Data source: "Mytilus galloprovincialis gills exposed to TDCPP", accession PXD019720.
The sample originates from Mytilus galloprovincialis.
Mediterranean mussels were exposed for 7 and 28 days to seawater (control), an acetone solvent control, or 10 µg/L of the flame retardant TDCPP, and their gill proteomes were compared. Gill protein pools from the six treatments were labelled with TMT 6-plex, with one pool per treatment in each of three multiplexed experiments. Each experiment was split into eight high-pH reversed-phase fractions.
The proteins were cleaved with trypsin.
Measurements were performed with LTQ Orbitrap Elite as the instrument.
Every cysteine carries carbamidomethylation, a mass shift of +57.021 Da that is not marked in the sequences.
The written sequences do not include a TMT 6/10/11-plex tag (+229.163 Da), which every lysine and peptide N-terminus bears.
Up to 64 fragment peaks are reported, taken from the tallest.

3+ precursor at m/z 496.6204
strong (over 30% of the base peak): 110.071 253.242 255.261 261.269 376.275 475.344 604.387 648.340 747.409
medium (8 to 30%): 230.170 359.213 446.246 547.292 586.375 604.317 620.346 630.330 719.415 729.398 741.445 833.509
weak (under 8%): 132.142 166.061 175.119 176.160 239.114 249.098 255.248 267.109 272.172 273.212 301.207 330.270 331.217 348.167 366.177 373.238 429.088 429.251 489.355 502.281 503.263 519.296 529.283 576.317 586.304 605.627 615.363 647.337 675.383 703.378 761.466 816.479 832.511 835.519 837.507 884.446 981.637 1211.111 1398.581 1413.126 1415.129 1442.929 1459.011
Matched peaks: y1 = 376.275, y2 = 475.344, y3 = 604.387, y4 = 741.445, b1 = 359.213, b2 = 446.246, b3 = 547.292, b4 = 648.340, b5 = 747.409, y3-H2O = 586.375, b3-H2O = 529.283, b4-H2O = 630.330, b5-H2O = 729.398, a1 = 331.217, a3 = 519.296, a4 = 620.346, a5 = 719.415, internal HE-CO = 239.114, internal HE-H2O = 249.098, internal HE = 267.109, internal VHE-H2O = 348.167, internal VHE = 366.177, imm(H) = 110.071, tag ion = 230.170
Sequence: ESTTVHEVK
Certainty: near certain, 99%
Other possibilities: none
Modifications: only the fixed ones
Chemical formula: C59[13C]8H112N14[15N]2O21
Calculated monoisotopic mass: 1486.8397 Da
Precursor mass error: -0.2 ppm
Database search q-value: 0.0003
From protein: Elongin-B (MGAL_10B029034, A0A8B6FP56)
Taxon: Mytilus galloprovincialis
Measured neutral mass: 1486.839 Da
Stretches of unproven order: none